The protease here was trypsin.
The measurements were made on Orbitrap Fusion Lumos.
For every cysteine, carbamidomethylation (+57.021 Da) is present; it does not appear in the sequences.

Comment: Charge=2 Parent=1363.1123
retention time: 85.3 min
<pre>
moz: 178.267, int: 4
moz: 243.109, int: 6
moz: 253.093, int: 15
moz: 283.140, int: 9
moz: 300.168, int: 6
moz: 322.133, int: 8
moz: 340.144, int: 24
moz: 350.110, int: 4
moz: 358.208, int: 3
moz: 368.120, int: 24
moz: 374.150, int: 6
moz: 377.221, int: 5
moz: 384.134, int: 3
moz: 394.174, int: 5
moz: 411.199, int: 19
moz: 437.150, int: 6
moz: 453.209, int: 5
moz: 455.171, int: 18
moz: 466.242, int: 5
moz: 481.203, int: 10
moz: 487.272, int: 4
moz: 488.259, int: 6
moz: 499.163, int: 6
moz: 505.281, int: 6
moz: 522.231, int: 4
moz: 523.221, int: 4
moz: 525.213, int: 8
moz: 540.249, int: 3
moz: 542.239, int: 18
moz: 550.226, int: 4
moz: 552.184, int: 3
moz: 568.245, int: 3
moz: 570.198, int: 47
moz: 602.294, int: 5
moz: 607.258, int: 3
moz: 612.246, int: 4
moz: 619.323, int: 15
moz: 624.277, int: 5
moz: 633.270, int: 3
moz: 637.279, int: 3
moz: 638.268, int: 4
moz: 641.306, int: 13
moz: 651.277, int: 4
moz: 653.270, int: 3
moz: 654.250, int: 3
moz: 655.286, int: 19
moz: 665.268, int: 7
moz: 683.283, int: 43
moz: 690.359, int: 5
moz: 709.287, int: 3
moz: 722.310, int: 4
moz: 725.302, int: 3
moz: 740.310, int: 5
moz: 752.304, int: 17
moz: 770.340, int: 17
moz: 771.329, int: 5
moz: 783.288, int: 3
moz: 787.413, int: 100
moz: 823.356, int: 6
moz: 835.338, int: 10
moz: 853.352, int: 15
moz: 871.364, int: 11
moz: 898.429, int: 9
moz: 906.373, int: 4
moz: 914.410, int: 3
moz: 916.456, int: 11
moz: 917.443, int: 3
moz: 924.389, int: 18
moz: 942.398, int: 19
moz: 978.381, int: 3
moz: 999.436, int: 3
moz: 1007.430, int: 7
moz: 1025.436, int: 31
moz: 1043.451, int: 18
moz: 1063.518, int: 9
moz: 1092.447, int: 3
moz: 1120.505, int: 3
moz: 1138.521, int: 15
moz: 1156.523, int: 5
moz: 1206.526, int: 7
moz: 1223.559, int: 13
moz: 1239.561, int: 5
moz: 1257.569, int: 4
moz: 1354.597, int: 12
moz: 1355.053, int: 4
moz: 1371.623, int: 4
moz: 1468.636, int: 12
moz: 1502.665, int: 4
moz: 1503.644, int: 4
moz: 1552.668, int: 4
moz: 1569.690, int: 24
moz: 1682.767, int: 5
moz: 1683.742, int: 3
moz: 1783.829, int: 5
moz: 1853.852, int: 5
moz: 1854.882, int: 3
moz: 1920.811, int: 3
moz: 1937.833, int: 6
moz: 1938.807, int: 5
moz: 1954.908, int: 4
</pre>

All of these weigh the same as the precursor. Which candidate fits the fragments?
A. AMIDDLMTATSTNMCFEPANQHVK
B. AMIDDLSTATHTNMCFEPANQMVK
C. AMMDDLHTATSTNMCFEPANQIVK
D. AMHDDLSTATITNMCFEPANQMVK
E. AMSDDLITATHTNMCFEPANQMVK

The peptide is AMHDDLSTATITNMCFEPANQMVK (D).

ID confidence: very high, 99%
Fragment matches: y7 at 787.41, b5 at 570.20, b6 at 683.28, b10-H2O at 1025.44, y13 at 1569.69, internal-HDD at 368.12, b3 at 340.14, internal-PANQ at 411.20, a6 at 655.29, b9 at 942.40, b10 at 1043.45, b9-H2O at 924.39, internal-PANQM at 542.24, b4 at 455.17, b7-H2O at 752.30, b11-H2O at 1138.52, y5 at 619.32, b8-H2O at 853.35, internal-HD at 253.09, y10 at 1223.56, internal-PANQMV at 641.31, y11 at 1354.60, y12 at 1468.64, b8 at 871.36, y8 at 916.46, internal-HDDL at 481.20, y9 at 1063.52, internal-PAN at 283.14, b3-H2O at 322.13, b6-H2O at 665.27, y10-NH3 at 1206.53, y4 at 505.28, internal-MHDD at 499.16, internal-NQ at 243.11, internal-NQM at 374.15, y4-NH3 at 488.26, internal-CFE at 437.15, y15 at 1783.83, y14 at 1682.77, y3 at 377.22, y5-NH3 at 602.29, b12-H2O at 1239.56, b17 at 1938.81, b11 at 1156.52, y6 at 690.36, b13 at 1371.62, b14 at 1502.67, y13-NH3 at 1552.67, y4-H2O at 487.27, b12 at 1257.57, internal-MHD at 384.13, b5-H2O at 552.18, b17-H2O at 1920.81, a9 at 914.41